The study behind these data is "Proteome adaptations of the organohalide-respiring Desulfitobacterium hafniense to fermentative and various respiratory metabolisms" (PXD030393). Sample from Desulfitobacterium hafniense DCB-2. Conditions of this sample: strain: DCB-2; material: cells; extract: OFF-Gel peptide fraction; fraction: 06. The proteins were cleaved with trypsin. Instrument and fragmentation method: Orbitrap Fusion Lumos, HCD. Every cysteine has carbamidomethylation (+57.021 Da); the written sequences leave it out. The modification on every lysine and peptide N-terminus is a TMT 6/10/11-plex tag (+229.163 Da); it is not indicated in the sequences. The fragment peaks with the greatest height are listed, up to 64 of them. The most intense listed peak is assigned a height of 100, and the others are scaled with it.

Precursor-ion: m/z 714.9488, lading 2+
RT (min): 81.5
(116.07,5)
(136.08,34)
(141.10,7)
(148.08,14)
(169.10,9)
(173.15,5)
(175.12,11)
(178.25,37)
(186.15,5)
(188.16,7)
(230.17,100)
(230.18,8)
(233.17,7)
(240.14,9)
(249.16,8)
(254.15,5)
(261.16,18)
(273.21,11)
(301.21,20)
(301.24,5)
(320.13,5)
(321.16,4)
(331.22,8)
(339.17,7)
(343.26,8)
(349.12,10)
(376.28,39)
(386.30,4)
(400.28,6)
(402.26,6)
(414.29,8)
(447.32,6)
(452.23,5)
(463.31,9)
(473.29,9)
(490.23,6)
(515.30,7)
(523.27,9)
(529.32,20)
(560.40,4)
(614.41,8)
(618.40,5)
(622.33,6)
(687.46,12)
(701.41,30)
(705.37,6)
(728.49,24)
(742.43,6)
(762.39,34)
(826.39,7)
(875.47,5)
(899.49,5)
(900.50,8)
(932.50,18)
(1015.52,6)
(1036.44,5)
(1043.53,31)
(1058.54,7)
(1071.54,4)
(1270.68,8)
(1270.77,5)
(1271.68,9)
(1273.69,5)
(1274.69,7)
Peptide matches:
  TAALDPAIAK (near certain, 99%)
Modified residues: only the fixed ones
Precursor mass error: +5.4 ppm
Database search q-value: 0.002
Protein: ABC transporter related (Dhaf_4551, B8FWQ4)
Residues: 176-185
Species: Desulfitobacterium hafniense
Precursor neutral mass: 1427.883 Da
Marked peaks: [(376.28, "y1+"), (447.32, "y2+"), (560.40, "y3+"), (728.49, "y5+"), (331.22, "b1+"), (402.26, "b2+"), (473.29, "b3+"), (701.41, "b5+"), (614.41, "y4-NH3+"), (230.17, "intact tag")]